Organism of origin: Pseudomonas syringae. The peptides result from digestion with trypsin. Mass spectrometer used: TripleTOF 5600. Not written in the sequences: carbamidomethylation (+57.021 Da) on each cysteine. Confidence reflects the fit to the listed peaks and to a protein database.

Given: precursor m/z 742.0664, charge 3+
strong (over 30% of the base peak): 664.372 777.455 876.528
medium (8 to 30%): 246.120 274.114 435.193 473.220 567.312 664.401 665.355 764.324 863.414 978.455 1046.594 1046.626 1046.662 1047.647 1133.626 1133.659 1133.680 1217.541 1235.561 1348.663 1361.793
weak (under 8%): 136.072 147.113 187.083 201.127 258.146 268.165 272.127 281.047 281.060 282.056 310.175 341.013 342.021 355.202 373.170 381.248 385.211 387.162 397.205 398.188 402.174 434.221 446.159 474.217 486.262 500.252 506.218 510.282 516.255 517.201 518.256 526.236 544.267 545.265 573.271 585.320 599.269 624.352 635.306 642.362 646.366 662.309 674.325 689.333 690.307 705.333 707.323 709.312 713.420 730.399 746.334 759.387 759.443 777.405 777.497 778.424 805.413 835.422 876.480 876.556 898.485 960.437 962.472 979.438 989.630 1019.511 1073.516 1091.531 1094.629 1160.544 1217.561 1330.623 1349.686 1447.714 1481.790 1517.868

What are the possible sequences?
SWQAAYGVDLSGLVLPGLSYK
Chance of being right: 0.99

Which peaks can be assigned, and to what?
y1 at 147.113, y2 at 310.175, y3 at 397.205, y5 at 567.312, y6 at 664.372, y7 at 777.455, y8 at 876.528, y10 at 1046.626, y11 at 1133.659, y13 at 1361.793, y15 at 1517.868, y15++ at 759.443, y17++ at 876.480, b2 at 274.114, b3 at 402.174, b4 at 473.220, b6 at 707.323, b7 at 764.324, b8 at 863.414, b10 at 1091.531, b12 at 1235.561, b13 at 1348.663, b14 at 1447.714, y6-H2O at 646.366, b5-H2O at 526.236, b7-H2O at 746.334, b9-H2O at 960.437, b10-H2O at 1073.516, b11-H2O at 1160.544, b12-H2O at 1217.561, b13-H2O at 1330.623, a2 at 246.120, internal LSG at 258.146, internal LPG at 268.165, internal GVD at 272.127, internal DLSG at 373.170, internal LPGL at 381.248, internal GVDL at 385.211

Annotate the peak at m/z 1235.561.
Peak m/z 1235.561 -> b12: the first 12 residues (SWQAAYGVDLSG), charge 1+.